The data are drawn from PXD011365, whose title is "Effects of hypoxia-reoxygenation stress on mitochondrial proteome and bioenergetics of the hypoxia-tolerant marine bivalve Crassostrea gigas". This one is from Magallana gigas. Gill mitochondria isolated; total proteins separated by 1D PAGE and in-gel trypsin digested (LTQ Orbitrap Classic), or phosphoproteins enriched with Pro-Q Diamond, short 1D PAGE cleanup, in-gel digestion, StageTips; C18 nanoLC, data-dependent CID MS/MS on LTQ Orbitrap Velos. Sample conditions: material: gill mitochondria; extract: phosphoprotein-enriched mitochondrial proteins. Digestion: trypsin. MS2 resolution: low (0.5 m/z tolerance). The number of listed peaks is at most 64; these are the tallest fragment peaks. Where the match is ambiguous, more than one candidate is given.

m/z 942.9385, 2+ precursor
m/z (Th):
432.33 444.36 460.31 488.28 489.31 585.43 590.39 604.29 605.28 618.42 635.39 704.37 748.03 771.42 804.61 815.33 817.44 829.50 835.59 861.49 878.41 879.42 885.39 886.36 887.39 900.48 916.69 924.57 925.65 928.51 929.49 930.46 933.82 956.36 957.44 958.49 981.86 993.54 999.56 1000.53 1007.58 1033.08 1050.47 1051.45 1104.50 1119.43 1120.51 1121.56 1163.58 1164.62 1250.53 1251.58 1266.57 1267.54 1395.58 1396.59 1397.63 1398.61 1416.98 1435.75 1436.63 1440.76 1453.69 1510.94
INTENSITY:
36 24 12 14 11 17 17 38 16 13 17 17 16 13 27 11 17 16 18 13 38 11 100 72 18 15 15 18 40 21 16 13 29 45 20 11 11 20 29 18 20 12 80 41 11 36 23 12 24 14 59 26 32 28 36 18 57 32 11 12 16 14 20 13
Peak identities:
y4+: 432.33
y6+ +SA: 590.39
y8+ +C[Propionamide]N: 878.41
y9+ +D: 993.54
y10+ +G: 1050.47
y11+ +I: 1163.58
y12+ +S: 1250.53
y13+ +F: 1397.63
b4+: 488.28
b5+ +F: 635.39
b7+ +SI: 835.59
b9+ +GD: 1007.58
b13+: 1453.69
b7-H2O+: 817.44
b13-NH3+: 1436.63
a4+: 460.31
y7+ or b6-H2O+: 704.37
y16++ or y8-NH3+: 861.49
prec-H2O++: 933.82
y8+ isotope: 879.42
y10+ isotope: 1051.45
y11+ isotope: 1164.62
y12+ isotope: 1251.58
y13+ isotope: 1398.61
Match: YPNIFSIGDC[Propionamide]NSAPTSK (medium)
Observed mass: 1883.862 Da